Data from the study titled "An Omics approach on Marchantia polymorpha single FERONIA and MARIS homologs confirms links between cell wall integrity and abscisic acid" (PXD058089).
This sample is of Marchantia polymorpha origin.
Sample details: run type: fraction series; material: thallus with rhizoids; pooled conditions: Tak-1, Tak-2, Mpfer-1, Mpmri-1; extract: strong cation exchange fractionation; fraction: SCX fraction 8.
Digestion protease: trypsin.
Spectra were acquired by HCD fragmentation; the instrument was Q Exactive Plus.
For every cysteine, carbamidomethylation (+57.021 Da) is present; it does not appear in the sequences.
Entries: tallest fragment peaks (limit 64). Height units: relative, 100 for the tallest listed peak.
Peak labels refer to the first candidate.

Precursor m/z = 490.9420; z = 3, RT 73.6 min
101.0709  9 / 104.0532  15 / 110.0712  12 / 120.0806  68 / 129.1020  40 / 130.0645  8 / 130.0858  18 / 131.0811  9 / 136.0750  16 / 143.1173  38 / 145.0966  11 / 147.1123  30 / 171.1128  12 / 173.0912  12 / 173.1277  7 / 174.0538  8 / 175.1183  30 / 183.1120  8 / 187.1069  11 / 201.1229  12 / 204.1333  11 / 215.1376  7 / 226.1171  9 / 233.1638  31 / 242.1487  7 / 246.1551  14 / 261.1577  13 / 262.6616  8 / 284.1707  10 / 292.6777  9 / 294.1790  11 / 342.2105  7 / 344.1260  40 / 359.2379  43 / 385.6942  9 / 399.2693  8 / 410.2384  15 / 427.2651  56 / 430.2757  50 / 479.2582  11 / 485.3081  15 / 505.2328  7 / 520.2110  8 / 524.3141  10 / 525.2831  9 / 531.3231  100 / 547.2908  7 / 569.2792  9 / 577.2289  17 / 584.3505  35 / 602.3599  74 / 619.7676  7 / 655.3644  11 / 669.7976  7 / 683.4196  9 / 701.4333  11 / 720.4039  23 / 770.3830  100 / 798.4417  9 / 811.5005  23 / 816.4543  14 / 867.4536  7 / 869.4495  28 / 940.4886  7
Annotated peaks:
175.1183  y1
246.1551  y2
359.2379  y3
430.2757  y4
531.3231  y5
602.3599  y6
701.4333  y7
816.4543  y8
427.2651  b4
524.3141  b5
262.6616  b5(2+)
770.3830  b7
385.6942  b7(2+)
869.4495  b8
940.4886  b9
342.2105  y3-NH3
584.3505  y6-H2O
292.6777  y6-H2O(2+)
683.4196  y7-H2O
798.4417  y8-H2O
183.1120  b2-NH3
410.2384  b4-NH3
399.2693  a4
143.1173  internal VA-CO
145.0966  internal AT-CO
171.1128  internal VA
173.0912  internal AT
344.1260  internal PMD
104.0532  Imm-M
Potential peptides:
1. KANLPMDVATAIAR, 99%
Mods: none
Molecular formula: C63H111N19O19S
Calculated mass: 1469.8024 Da
Bonds covered: 10 of 13
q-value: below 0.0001
Protein: Flavodoxin-like domain-containing protein (AXG93_4461s1430, A0A176WRJ6)
Protein positions: 502-515
Taxon: Marchantia polymorpha
Neutral mass: 1469.804 Da
Order not fixed by the main ion series: K1-L4